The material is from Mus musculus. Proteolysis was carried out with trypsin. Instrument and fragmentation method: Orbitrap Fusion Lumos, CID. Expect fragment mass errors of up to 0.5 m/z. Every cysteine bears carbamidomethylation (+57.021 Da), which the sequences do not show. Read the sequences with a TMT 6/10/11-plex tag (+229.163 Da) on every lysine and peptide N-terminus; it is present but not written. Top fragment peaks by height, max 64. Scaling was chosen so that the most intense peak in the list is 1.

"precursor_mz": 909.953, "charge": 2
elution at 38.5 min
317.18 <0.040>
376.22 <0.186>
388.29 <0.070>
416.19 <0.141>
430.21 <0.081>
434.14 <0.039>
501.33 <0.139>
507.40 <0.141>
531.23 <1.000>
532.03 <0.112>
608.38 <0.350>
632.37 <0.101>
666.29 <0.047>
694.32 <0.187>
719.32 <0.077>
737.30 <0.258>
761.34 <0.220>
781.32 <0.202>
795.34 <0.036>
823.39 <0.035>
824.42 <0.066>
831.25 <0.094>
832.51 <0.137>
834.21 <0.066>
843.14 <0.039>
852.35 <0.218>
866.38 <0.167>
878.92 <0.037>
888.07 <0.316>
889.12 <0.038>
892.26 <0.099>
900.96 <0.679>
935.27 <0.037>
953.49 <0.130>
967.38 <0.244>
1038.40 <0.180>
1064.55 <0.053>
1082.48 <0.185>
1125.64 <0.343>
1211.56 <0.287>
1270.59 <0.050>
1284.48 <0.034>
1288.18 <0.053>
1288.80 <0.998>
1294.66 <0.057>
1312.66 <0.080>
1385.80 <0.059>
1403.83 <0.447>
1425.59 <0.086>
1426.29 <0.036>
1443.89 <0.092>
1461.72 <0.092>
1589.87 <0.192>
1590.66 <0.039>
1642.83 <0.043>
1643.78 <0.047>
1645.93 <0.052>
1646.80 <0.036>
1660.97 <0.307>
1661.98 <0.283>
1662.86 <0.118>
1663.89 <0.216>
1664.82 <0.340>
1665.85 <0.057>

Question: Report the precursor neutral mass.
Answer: Applying (m/z − 1.00728) × 2 yields 1817.891 Da.

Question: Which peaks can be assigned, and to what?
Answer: 376.22 y1 +K | 507.40 y2 +M | 608.38 y3 +T | 737.30 y4 +E | 866.38 y5 +E | 967.38 y6 +T | 1038.40 y7 +A | 1125.64 y8 +S | 1288.80 y9 +Y | 1403.83 y10 +D | 416.19 b1 +W | 531.23 b2 +D | 694.32 b3 +Y | 781.32 b4 +S | 852.35 b5 +A | 953.49 b6 +T | 1082.48 b7 +E | 1211.56 b8 +E | 1312.66 b9 +T | 719.32 y4-H2O | 1270.59 y9-H2O | 834.21 b5-H2O | 935.27 b6-H2O | 1064.55 b7-H2O | 1294.66 b9-H2O | 1425.59 b10-H2O | 388.29 a1 | 666.29 a3 | 824.42 a5 | 1284.48 a9 | 900.96 precursor-H2O 2+

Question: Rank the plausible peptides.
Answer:
1) WDYSATEETMK [very high]

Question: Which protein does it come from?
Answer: Lariat debranching enzyme (Dbr1, Q923B1), residues 315 to 325.